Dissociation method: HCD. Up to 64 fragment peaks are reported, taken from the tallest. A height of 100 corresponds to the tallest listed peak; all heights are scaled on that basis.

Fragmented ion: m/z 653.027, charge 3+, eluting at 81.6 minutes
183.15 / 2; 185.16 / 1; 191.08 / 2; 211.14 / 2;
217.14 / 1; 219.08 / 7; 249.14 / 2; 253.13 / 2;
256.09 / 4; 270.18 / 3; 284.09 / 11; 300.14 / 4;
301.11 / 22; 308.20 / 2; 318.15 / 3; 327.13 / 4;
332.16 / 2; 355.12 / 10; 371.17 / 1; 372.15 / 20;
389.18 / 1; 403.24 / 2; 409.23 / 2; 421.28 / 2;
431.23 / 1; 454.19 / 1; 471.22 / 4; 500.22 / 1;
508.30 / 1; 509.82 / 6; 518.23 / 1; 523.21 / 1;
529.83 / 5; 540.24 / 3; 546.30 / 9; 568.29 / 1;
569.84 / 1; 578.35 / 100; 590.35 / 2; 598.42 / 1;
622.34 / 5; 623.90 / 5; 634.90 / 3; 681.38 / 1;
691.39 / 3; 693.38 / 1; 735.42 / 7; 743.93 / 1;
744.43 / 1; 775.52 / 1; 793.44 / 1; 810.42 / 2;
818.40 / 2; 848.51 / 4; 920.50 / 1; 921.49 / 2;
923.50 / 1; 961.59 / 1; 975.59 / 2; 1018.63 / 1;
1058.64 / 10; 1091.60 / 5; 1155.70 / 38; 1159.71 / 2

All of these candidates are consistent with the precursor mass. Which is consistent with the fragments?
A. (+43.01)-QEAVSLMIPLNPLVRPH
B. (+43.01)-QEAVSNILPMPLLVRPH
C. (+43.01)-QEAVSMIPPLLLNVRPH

Answer: C, (+43.01)-QEAVSMIPPLLLNVRPH. The b and y ions that match come to 9 for A, 7 for B and 16 for C.

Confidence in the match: 0.99
Ion assignments:
- int. IP-CO, 183.15
- int. SM-CO, 191.08
- int. IP, 211.14
- int. SM, 219.08
- y2, 253.13
- b2-NH3, 284.09
- int. VSM-H2O, 300.14
- b2, 301.11
- int. IPP, 308.20
- int. VSM, 318.15
- int. SMI, 332.16
- b3-NH3, 355.12
- b3, 372.15
- int. AVSM, 389.18
- y3, 409.23
- int. IPPL, 421.28
- int. VSMI, 431.23
- b4-NH3, 454.19
- b4, 471.22
- y4, 508.30
- y9++, 529.83
- b5-H2O, 540.24
- y10-NH3++, 569.84
- y10++, 578.35
- y5, 622.34
- y11++, 634.90
- y6, 735.42
- y13++, 743.93
- y13++ iso1, 744.43
- y7, 848.51
- y8, 961.59
- y9, 1058.64
- y10, 1155.70